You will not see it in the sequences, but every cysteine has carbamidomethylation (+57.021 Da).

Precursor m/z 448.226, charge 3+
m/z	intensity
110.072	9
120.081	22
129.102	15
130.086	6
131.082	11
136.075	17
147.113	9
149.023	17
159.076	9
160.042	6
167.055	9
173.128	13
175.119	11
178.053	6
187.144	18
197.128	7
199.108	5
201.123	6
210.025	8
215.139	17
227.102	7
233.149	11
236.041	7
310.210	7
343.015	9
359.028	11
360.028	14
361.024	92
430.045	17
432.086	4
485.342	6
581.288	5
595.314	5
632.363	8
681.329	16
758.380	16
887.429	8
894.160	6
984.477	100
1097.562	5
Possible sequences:
* ASSLPEYYKER (prob. 0.99)
Chemical formula: C60H91N15O20
Cleavages seen: 7 of 10
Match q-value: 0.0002
Measured neutral mass: 1341.656 Da
Residues whose order the peaks leave open: A1-S2, Y8-E10
Assigned peaks:
| m/z | ion |
|---|---|
| 175.12 | y1 |
| 595.31 | y4 |
| 758.38 | y5 |
| 887.43 | y6 |
| 984.48 | y7 |
| 1097.56 | y8 |
| 159.08 | b2 |
| 131.08 | a2 |
| 136.08 | imm(Y) |

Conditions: Digestion: trypsin. The peptides were measured on Q Exactive Plus.